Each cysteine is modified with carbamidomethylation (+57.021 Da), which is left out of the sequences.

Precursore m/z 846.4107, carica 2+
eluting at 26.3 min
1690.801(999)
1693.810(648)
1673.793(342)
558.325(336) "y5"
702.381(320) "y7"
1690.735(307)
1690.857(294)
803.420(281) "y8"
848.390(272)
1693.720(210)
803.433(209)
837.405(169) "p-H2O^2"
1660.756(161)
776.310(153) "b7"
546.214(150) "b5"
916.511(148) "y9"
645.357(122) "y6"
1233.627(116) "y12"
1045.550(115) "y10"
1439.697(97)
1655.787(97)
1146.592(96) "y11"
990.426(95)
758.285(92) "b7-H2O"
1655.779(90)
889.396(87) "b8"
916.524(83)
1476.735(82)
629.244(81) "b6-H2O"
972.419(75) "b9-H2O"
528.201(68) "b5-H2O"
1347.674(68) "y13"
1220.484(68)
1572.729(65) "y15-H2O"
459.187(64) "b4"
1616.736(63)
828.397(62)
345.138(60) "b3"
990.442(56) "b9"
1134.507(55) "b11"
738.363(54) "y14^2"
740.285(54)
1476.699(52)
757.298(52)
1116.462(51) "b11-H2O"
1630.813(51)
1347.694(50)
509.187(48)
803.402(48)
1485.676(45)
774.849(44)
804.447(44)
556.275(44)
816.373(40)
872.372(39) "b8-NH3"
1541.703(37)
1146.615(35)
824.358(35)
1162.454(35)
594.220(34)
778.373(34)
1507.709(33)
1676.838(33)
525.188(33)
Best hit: TDQNSTELTGSPSNIK 0.99
Mods: none | Elemental formula: C68H114N20O30 | Calculated monoisotopic mass: 1690.8010 Da | Intensity explained: 37% | Bonds covered: 10 of 15 | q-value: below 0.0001 | Neutral mass: 1690.807 Da

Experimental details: Sample origin: Chryseobacterium nematophagum. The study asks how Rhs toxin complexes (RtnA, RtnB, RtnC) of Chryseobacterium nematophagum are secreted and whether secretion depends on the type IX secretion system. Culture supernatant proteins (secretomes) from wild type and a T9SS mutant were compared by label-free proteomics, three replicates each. Experimental condition: material: culture supernatant (secreted proteins); time: overnight culture; extract: TCA precipitation. Protease used: trypsin. The experiment used timsTOF HT as its mass spectrometer.